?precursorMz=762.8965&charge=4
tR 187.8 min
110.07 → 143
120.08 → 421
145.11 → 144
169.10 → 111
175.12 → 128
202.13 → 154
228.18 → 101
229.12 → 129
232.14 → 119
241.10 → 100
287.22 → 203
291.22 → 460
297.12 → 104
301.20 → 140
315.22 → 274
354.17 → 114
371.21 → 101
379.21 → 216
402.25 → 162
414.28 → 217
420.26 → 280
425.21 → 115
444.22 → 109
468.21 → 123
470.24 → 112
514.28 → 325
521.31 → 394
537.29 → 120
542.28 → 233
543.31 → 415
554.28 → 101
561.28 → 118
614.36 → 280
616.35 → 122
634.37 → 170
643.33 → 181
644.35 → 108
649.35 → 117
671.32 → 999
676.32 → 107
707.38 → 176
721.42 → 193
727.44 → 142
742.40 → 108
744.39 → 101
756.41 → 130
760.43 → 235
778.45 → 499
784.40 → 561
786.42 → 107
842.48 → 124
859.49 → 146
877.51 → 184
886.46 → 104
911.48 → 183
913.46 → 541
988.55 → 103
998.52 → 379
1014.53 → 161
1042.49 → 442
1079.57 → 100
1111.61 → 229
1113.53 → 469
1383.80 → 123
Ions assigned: 120.08: Imm-F | 145.11: whole tag | 229.12: int. DL | 232.14: b1+ | 291.22: y1+ | 379.21: b2+ | 402.25: y2-H2O+ | 420.26: y2+ | 514.28: a3+ | 521.31: y3+ | 542.28: b3+ | 671.32: b4+ | 721.42: y5+ | 760.43: y6-H2O+ | 778.45: y6+ | 784.40: b5+ | 859.49: y7-H2O+ | 877.51: y7+ | 886.46: y16-NH3++ | 913.46: b6+ | 1042.49: b7+ | 1113.53: b8+
Candidates:
- [+144.1021]-SFYELEEAFEGQQGLADLVGSLTEK[+144.1021] (99%)
Modified residues: an iTRAQ 4-plex tag on the N-terminus and an iTRAQ 4-plex tag on K25 | Molecular formula: C131[13C]6H210N30[15N]2O46 | Monoisotopic mass: 3047.5219 Da | Backbone bonds with an ion: 14 of 24 | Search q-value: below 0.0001 | Taxon: Acidithiobacillus ferrooxidans | Neutral mass: 3047.557 Da | Order not fixed by the main ion series: F9-L18, S21-L22

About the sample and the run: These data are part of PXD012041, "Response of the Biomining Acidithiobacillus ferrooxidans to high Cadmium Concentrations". Source organism: Acidithiobacillus ferrooxidans ATCC 53993. Recorded for this sample: strain: ATCC 53993; material: cells; itraq mix: control (114), adapted to 100 mM CdSO4 (115), 60 min shock in 75 mM CdSO4 (116). Protein cleavage by trypsin. The spectra were recorded on TripleTOF 5600.